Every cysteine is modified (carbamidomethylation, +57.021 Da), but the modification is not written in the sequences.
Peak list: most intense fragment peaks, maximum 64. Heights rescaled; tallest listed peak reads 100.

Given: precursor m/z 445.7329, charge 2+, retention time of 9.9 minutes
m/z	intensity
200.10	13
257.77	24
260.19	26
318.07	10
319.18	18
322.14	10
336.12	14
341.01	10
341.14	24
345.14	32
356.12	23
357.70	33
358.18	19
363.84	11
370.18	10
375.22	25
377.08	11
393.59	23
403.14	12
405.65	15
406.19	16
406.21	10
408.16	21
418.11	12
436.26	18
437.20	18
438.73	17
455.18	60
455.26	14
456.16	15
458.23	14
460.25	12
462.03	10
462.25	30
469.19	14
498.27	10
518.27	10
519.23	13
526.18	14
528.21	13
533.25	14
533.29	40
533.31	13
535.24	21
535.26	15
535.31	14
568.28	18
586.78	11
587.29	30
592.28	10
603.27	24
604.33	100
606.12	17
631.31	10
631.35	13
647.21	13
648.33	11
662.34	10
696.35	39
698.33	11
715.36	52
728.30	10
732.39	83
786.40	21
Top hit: SAQAASDIK [0.99]
Mods: none; Elemental formula: C36H63N11O15; Calculated mass: 889.4505 Da; Precursor mass error: +0.8 ppm; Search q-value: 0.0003; Source protein: Methyl-accepting chemotaxis protein (CCNA_02402, A0A0H3CAJ9); Position in protein: 375-383
Labelled peaks: y2+ (260.19), b4-NH3+ (341.14), int(AASD) (345.14), y7-H2O++ (357.70), b4+ (358.18), y3+ (375.22), y4+ (462.25), y5+ (533.29), y6+ (604.33), y7-NH3+ (715.36), y7+ (732.39), y8-NH3+ (786.40)

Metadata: Species: Caulobacter vibrioides NA1000. The enzyme used for digestion was trypsin. Instrument | timsTOF Pro.